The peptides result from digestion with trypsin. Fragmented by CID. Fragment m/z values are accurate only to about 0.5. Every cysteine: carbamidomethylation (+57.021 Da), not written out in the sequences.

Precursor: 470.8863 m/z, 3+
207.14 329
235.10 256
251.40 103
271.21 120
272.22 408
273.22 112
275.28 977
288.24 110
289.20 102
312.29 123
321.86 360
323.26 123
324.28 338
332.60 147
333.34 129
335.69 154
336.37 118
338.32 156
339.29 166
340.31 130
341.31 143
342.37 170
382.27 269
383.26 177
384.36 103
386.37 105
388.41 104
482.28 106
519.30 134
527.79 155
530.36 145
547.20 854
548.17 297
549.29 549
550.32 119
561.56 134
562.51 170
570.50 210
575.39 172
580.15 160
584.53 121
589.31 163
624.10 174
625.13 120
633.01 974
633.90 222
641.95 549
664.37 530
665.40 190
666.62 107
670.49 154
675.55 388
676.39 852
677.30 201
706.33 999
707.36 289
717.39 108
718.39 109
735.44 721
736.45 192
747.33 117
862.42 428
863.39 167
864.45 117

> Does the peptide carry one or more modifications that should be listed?
None.

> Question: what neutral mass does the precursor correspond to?
The calculation (m/z − 1.00728) × 3 returns 1409.637 Da.

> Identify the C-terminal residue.
Lysine, symbol K.

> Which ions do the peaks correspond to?
y4^2: 275.28
b10^2: 633.01
b4: 547.20
b5: 676.39
y6: 735.44
y4: 549.29
y5: 664.37
b7: 862.42
b2: 272.22
b4 13C: 548.17
b3-18: 382.27
y9^2: 570.50
b5 13C: 677.30
y6 13C: 736.45
y5 13C: 665.40
b9^2: 575.39
b7 13C: 863.39
a4: 519.30
y4 13C: 550.32
b6: 747.33

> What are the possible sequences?
RDQFEADMRDK
Estimated probability: 0.99
Competing matches: -

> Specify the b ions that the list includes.
b2, b4, b5, b6, b7, b9 and b10.